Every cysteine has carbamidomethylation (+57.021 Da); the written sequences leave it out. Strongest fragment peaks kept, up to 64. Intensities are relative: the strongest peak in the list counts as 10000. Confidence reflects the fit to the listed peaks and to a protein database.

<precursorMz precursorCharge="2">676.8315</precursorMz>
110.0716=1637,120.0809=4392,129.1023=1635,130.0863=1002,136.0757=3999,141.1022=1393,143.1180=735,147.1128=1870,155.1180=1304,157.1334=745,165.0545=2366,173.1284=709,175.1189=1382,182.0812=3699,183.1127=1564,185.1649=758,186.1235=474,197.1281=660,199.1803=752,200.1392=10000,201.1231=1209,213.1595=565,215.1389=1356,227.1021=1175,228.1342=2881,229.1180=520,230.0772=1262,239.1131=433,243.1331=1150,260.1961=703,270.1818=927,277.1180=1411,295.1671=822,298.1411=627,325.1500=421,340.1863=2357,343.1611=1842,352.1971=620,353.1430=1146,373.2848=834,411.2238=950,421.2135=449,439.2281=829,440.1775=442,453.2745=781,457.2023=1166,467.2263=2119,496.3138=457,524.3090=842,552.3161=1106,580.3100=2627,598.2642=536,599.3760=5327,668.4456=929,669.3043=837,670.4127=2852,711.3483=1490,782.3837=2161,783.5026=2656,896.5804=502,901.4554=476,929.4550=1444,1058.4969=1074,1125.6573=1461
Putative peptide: IDTHLMAFEIY
Assignment confidence: 99%
Modified residues: none | Theoretical neutral mass: 1351.6482 Da | Precursor error: +0.2 ppm | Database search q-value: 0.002 | Precursor neutral mass: 1351.648 Da | Termini: one end was not made by the enzyme | Stretches of unproven order: I1-D2, T3-H4
Assigned peaks: 110.0716 -> imm(H) | 120.0809 -> imm(F) | 136.0757 -> imm(Y) | 182.0812 -> y1 | 201.1231 -> a2 | 229.1180 -> b2 | 295.1671 -> y2 | 352.1971 -> internal THL | 439.2281 -> a4 | 467.2263 -> b4 | 552.3161 -> a5 | 580.3100 -> b5 | 711.3483 -> b6 | 782.3837 -> b7 | 901.4554 -> a8 | 929.4550 -> b8 | 1058.4969 -> b9

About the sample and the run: Species in the dataset: Spodoptera frugiperda and Trichoplusia ni. Recorded for this sample: strain: Sf21; material: cells; extract: tryptic peptides, high pH reversed-phase prefractionated; method: MaxQuant Andromeda peak list, HCD FTMS. Proteolytic enzyme: trypsin. Fragment peaks have been charge-reduced to 1+ wherever their charge could be determined.